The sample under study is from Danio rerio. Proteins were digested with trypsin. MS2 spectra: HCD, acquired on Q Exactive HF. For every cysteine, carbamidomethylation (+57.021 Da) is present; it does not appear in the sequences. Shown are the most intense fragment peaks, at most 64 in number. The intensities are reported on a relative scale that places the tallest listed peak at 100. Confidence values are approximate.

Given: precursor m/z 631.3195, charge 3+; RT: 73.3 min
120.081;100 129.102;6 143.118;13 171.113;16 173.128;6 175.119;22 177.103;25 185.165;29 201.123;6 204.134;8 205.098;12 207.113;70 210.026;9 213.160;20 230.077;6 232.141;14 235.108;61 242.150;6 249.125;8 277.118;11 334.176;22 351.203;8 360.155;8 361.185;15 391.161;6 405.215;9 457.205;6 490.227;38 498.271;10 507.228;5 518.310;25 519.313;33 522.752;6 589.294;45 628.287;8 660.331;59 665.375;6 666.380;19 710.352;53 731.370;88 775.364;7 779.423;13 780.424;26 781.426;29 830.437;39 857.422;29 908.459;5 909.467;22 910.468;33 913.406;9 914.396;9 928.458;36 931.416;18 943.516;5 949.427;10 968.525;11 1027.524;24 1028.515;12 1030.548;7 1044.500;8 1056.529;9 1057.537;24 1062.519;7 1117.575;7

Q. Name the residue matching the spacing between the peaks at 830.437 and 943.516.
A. Measured gap 113.079 versus residue mass 113.084: a match to leucine or isoleucine (L/I).

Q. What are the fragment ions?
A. imm F 120.081, internal VA-CO 143.118, internal VA 171.113, internal SI-CO 173.128, y1 175.119, a2 185.165, internal SI 201.123, internal FS-CO 207.113, b2 213.160, internal DN 230.077, y2 232.141, internal FS 235.108, internal VAA 242.150, y3 361.185, y4 490.227, y5 589.294, b6 628.287, y6 660.331, y7 731.370, b7 775.364, y8 830.437, b9-H2O 931.416, y9 943.516, b9 949.427, y10 1030.548, b10-H2O 1044.500, b10 1062.519, y11 1117.575

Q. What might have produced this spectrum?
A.
- VLADDNFSSIVAAVEEGR	secure, 99%

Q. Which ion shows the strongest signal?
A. The peak at m/z 120.081 belongs to imm F, i.e. the immonium ion of phenylalanine.

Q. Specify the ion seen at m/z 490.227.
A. Ion: y4. m/z: 490.227. Corresponds to the last 4 residues (EEGR), charge 1+.

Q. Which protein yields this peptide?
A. Calcium-transporting ATPase (atp2a1, Q642Z0), residues 734 to 751; number of other genes with the same peptide: 1.